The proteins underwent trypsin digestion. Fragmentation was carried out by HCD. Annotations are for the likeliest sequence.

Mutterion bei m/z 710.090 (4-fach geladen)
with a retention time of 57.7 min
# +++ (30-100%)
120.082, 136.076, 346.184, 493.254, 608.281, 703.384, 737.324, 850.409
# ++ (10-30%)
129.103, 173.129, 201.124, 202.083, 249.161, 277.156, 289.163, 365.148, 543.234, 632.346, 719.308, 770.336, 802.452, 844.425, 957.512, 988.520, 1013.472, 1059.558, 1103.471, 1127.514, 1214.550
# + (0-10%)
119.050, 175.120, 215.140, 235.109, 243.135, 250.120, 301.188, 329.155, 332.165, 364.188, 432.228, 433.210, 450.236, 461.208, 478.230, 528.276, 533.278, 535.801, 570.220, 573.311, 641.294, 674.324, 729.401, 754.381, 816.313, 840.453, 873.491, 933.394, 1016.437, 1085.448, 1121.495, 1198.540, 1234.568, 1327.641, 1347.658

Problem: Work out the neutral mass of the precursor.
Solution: 2836.331 Da, where the mass equals 4 times (m/z − 1.00728).

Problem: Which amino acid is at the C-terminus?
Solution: R, arginine.

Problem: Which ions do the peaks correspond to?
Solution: y1 = 175.120, y3 = 289.163, y4 = 346.184, y5 = 493.254, y6 = 608.281, y7 = 737.324, y8 = 850.409, y9 = 1013.472, y10 = 1127.514, y11 = 1214.550, y12 = 1327.641, b2 = 201.124, b3 = 364.188, b7 = 770.336, b11 = 1234.568, b12 = 1347.658, y4-NH3 = 329.155, y7-H2O = 719.308, b9-H2O = 1016.437, b10-H2O = 1103.471, a2 = 173.129, internal-SN = 202.083, internal-LE-CO = 215.140, internal-SF = 235.109, internal-LE = 243.135, internal-LY-CO = 249.161, internal-LY = 277.156, internal-SNY = 365.148, internal-YLSN = 478.230, imm(F) = 120.082, imm(Y) = 136.076

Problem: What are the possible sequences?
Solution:
1) VTYGSFDYTSLLYLSNYLEDFGGGR: 0.99

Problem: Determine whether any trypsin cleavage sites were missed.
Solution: Zero missed sites.

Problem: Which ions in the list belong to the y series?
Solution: y1, y3, y4, y5, y6, y7, y8, y9, y10, y11 and y12.

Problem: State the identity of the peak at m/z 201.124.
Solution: The peak at m/z 201.124 belongs to b2, i.e. the first 2 residues (VT), charge 1+.